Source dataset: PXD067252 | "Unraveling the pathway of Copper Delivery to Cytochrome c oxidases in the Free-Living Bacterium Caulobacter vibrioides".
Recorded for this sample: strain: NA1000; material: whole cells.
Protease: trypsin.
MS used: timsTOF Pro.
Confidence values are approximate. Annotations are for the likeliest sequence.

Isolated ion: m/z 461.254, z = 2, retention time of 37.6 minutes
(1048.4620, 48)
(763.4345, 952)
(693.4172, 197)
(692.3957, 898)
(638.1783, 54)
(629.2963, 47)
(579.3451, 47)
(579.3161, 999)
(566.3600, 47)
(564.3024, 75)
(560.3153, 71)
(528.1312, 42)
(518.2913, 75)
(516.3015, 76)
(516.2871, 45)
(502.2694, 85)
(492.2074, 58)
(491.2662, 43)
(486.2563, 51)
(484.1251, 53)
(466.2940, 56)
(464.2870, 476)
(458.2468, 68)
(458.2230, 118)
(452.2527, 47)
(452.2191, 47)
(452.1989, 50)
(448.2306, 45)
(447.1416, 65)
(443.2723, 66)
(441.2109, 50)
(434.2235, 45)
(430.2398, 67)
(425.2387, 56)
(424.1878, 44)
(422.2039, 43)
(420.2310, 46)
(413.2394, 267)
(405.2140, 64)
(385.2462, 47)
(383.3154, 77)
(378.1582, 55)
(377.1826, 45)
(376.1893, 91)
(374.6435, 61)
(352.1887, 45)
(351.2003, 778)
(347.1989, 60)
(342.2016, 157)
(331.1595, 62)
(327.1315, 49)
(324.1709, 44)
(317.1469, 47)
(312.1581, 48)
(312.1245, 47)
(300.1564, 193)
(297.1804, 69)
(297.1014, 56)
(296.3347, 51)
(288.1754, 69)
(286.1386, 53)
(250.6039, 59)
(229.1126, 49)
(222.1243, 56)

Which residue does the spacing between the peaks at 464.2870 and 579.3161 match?
Here the gap is 115.0291, a match for aspartate (D) with its residue mass of 115.0269.

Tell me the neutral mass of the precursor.
A neutral mass of 920.493 Da follows from (m/z − 1.00728) × 2.

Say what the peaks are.
y3	351.20
y4	464.29
y5	579.32
y6	692.40
y7	763.43
b5	458.22
prec-H2O^2+	452.25
internal ALD	300.16
internal LDI	342.20
internal DIF	376.19
internal ALDI	413.24

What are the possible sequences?
GTALDIFGK (almost certain, 99%)

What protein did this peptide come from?
2-oxoacid ferredoxin oxidoreductase Vor (vor, A0A0H3CCR2), residues 1068 to 1076.

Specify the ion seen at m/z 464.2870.
The peak at m/z 464.2870 belongs to y4, i.e. the last 4 residues (IFGK), charge 1+.